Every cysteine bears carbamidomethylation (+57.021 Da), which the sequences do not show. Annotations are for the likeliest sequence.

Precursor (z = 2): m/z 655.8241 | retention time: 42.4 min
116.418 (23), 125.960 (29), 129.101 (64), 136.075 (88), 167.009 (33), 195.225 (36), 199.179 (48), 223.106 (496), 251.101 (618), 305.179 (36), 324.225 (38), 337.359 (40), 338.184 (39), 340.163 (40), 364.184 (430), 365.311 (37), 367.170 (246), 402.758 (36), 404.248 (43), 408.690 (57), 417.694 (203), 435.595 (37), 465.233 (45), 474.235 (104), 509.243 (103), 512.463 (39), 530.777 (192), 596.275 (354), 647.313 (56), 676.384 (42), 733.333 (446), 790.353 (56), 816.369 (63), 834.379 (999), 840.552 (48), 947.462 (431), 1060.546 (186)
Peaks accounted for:
338.184: y2
509.243: y4
596.275: y5
733.333: y6
367.170: y6^2
834.379: y7
417.694: y7^2
947.462: y8
474.235: y8^2
1060.546: y9
530.777: y9^2
251.101: b2
364.184: b3
816.369: y7-18
408.690: y7-18^2
465.233: y8-18^2
223.106: a2
647.313: prec-17^2
136.075: imm(Y)
Ranked matches:
* SYLITHSGNYR, probability 0.99
PTMs: none
Monoisotopic mass: 1309.6415 Da
Matched intensity: 88%
Bond coverage: 7 of 10
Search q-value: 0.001

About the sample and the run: The proteins had been digested by trypsin. Precursors were fragmented using HCD; instrument: Orbitrap Fusion Lumos.